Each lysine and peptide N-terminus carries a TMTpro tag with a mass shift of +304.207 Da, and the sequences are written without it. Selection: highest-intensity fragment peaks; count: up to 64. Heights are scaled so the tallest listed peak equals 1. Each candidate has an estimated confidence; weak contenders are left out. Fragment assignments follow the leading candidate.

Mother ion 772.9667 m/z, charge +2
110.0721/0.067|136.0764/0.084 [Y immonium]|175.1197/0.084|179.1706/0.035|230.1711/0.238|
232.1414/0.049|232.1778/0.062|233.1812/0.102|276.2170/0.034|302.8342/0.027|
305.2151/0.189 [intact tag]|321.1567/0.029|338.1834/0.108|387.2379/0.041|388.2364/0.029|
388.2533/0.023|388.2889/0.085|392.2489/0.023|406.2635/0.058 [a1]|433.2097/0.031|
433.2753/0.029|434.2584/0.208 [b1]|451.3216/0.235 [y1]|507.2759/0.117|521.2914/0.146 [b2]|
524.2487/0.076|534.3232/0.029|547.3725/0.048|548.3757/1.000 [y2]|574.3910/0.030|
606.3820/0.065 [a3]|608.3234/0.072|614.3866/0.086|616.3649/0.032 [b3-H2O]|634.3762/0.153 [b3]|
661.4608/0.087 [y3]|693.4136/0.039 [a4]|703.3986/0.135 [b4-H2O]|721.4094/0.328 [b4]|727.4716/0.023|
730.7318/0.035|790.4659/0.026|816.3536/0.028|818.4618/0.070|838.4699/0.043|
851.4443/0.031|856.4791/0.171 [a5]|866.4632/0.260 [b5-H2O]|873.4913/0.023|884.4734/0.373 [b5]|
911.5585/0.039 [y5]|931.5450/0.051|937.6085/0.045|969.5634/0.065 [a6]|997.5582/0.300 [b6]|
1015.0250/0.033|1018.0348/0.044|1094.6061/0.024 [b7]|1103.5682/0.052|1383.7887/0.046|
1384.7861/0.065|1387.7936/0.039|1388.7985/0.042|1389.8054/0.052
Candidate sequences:
1) ESLSYIPK (very high)
Modifications: only the fixed ones
Explained intensity: 63%
Bonds covered: 7 of 7
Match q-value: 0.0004
Protein: Pleckstrin homology domain-containing family G member 3 (Plekhg3, Q4VAC9)
Organism: Mus musculus
Observed mass: 1543.919 Da
Order not shown by the fragments: none

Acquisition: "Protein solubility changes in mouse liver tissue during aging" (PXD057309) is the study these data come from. Derived from Mus musculus. Proteolysis was carried out with trypsin. Instrument used: Orbitrap Exploris 480. Fragmentation used: HCD.